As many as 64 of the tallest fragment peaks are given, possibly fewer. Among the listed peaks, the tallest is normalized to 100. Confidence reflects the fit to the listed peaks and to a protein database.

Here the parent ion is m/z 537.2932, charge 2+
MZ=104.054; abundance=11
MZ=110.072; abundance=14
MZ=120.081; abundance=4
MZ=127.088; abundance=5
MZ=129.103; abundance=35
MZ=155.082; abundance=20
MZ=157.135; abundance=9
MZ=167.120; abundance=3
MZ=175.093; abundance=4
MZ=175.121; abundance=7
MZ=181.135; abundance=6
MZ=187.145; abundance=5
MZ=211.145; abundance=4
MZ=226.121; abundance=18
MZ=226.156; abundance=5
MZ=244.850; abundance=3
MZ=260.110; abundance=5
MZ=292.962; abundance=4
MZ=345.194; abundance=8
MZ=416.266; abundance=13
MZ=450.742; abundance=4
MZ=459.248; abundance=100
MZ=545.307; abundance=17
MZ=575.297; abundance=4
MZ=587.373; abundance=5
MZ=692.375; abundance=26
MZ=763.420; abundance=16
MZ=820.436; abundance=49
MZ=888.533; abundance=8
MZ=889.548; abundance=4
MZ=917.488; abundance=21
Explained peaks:
m/z 459.248: y9++
m/z 820.436: y8+
m/z 129.103: a2+
m/z 692.375: y6+
m/z 917.488: y9+
m/z 155.082: int PG
m/z 226.121: int PGA
m/z 545.307: y5+
m/z 763.420: y7+
m/z 416.266: y4+
m/z 175.121: y1+
m/z 226.156: a3+
m/z 127.088: int PG-CO
m/z 120.081: immonium F
Best match: GVPGAFEGALR (99%)
PTMs: none
Elemental formula: C48H76N14O14
Monoisotopic mass: 1072.5665 Da
Explained intensity: 77%
Bonds covered: 7 of 10
Protein match: Heme b synthase (ahbD, A0A4P6HQJ7)
Order not shown by the fragments: G1-V2, G8-L10

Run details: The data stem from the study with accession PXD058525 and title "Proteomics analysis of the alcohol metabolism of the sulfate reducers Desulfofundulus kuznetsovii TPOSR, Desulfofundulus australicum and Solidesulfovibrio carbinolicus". Sample conditions: material: cells; genotype: wild type; treatment: electron donor: ethanol; dose: 20 mM; medium: sulfate basal medium with cobalt and vitamin B12; time: mid-exponential phase. The enzyme used for digestion was trypsin. The instrument in this experiment was Orbitrap Exploris 480; ions were fragmented by HCD.